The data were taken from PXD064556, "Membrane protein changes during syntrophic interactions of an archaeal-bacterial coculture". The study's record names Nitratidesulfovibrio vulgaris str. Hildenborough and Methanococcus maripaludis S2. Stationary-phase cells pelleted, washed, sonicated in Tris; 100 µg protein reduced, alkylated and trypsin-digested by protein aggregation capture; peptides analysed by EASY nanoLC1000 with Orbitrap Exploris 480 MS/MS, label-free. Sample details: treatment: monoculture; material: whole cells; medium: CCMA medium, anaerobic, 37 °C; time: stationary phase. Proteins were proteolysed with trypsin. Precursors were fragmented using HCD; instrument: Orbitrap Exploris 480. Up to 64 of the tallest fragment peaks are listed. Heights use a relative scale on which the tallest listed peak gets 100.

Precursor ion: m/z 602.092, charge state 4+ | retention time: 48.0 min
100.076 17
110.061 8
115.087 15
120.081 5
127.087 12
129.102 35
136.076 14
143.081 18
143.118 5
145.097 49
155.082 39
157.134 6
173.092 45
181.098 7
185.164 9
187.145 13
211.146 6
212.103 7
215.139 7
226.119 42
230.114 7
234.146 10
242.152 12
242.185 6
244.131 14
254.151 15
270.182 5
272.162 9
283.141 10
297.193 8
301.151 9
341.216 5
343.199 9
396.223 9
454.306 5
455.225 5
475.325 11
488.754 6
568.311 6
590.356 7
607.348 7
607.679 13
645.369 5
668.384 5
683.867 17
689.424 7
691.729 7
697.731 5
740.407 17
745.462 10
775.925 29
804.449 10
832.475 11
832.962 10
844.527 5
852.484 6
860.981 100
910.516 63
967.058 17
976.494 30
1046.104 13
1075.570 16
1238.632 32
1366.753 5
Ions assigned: 234.146 -> y2 +SK; 475.325 -> y4 +KI; 590.356 -> y5 +D; 689.424 -> y6 +V; 804.449 -> y7 +D; 976.494 -> y9 +GD; 488.754 -> y9(2+); 1075.570 -> y10 +V; 1238.632 -> y11 +Y; 683.867 -> y12(2+) +K; 740.407 -> y13(2+) +L; 775.925 -> y14(2+) +A; 832.475 -> y15(2+) +I; 860.981 -> y16(2+) +G; 910.516 -> y17(2+) +V; 607.348 -> y17(3+); 967.058 -> y18(2+) +I; 1046.104 -> y20(2+) +GT; 697.731 -> y20(3+); 173.092 -> b2 +AT; 244.131 -> b3 +A; 129.102 -> y1-H2O; 155.082 -> b2-H2O; 226.119 -> b3-H2O; 455.225 -> b6-H2O; 568.311 -> b7-H2O; 145.097 -> a2; 115.087 -> int AA-CO; 143.081 -> int AA; 187.145 -> int TI-CO; 212.103 -> int AGT-H2O; 215.139 -> int TI; 230.114 -> int AGT; 242.152 -> int GIA; 242.185 -> int LK; 254.151 -> int GTI-H2O; 270.182 -> int IVG; 272.162 -> int GTI; 301.151 -> int TAAG; 343.199 -> int VDK; 136.076 -> Imm-Y; 607.679 -> y17(3+)+i
Peptide: ATAAGTIVGIALKYVGDDVDKISK (confidence 99%)
Molecular formula: C107H181N27O35
Monoisotopic mass: 2404.3213 Da
Backbone bonds with an ion: 18 of 23
Species: Methanococcus maripaludis
Order not shown by the fragments: A1-T2, G5-T6, G16-D17, K21-I22, S23-K24